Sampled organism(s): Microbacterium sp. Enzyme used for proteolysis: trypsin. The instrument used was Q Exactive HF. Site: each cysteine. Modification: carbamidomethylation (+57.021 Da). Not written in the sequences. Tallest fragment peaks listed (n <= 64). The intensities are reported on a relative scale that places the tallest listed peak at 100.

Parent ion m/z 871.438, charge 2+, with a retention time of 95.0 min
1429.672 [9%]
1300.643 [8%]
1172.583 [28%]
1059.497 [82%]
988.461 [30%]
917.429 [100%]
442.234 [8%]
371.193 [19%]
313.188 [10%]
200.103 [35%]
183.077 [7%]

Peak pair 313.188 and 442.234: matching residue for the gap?
gap=129.046; residue=glutamate (E); residue mass=129.043

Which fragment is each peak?
183.08 b2-NH3
200.10 b2
313.19 b3
371.19 int QLE
442.23 b4
917.43 y7
988.46 y8
1059.50 y9
1172.58 y10
1300.64 y11
1429.67 y12

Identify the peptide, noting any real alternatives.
{"AQLEQIAAPGSEWWR": 0.99}